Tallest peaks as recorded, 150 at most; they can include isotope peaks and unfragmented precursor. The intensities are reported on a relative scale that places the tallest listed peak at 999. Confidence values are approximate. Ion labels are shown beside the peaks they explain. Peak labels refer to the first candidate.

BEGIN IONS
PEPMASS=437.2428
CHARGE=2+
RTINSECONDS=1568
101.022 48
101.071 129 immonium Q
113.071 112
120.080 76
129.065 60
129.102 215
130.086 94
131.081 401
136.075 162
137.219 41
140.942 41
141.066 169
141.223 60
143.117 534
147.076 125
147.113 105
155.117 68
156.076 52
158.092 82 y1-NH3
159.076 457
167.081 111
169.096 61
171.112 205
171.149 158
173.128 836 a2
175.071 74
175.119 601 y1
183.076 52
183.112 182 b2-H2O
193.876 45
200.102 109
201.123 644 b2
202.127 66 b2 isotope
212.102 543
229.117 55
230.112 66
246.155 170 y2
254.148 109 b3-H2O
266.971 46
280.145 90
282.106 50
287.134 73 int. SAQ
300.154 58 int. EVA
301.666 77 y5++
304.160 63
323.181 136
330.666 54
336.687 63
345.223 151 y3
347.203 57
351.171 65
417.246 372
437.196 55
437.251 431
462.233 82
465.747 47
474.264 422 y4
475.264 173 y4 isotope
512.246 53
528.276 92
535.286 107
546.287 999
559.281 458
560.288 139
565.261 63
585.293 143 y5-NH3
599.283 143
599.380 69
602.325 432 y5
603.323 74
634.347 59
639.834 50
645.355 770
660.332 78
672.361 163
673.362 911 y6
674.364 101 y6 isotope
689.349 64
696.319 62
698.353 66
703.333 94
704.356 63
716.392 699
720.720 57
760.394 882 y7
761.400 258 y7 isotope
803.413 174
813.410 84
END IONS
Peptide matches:
  LSAQEVAR (0.99)
Mods: none
Calculated monoisotopic mass: 872.4716 Da
Precursor mass error: -0.6 ppm
Cleavages seen: 7 of 7
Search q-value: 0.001
Looks chimeric with: ASAVEIER (2+), giving 159.076 is b2, 230.112 is b3, 304.160 is y2, 417.246 is y3, 546.287 is y4, 645.355 is y5, 716.392 is y6

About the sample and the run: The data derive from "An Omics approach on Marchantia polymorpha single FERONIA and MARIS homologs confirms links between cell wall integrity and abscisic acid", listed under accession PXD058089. This one is from Marchantia polymorpha. Sample details: run type: fraction series; material: thallus with rhizoids; pooled conditions: Tak-1, Tak-2, Mpfer-1, Mpmri-1; extract: strong cation exchange fractionation; fraction: SCX fraction 5. The protein sample was treated with trypsin for digestion. Precursors were fragmented using HCD; instrument: Q Exactive Plus.